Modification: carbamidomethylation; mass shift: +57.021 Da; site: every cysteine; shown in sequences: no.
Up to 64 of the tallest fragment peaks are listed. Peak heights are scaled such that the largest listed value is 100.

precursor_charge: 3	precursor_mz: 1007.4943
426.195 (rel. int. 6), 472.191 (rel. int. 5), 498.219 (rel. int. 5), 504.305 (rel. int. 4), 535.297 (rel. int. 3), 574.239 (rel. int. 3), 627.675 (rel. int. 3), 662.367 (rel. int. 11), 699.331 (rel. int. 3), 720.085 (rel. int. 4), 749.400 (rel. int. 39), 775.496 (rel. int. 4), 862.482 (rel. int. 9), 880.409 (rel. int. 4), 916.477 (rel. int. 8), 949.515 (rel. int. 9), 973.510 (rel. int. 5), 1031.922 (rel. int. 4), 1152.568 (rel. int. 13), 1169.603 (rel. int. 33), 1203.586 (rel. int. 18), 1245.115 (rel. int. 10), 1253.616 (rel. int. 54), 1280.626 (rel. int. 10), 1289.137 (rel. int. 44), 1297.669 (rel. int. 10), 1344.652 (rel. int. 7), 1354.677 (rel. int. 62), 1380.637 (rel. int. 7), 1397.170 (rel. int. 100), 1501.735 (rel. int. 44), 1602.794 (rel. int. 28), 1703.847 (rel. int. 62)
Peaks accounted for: 504.305 y4, 662.367 y6 +SA, 749.400 y7 +S, 862.482 y8 +I, 949.515 y9 +S, 1169.603 y11 +YG, 1297.669 y12 +Q, 1354.677 y13 +G, 1501.735 y14 +F, 1602.794 y15 +T, 1703.847 y16 +T, 916.477 y17^2 +K, 1152.568 y21^2, 1253.616 y23^2 +TT, 1289.137 y24^2 +A, 1397.170 y26^2 +SE, 1280.626 y12-NH3, 1245.115 y23-NH3^2, 1344.652 y25-H2O^2, 426.195 b4-H2O, 498.219 b5-NH3, 699.331 b7-H2O
Rank 1: NLSEATTDDELKTTFGQYGSISSAVVMR
How sure: 0.99
Alternatives: -
Formula: C128H206N34O48S
Error: +5.5 ppm
Intensity explained: 90%
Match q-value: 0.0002
Residues the ladder does not order: N1-L2, S3-E4, D8-L11, Y18-G19, S23-A24, V25-R28

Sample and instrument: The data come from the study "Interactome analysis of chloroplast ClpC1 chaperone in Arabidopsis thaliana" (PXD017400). The sample originates from Arabidopsis thaliana. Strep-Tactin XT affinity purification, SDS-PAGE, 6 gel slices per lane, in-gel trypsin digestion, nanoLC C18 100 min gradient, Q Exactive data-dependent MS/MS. Conditions of this sample: material: rosette leaf, StrepTactin affinity eluate. Proteins were cut into peptides with trypsin. MS instrument: Q Exactive.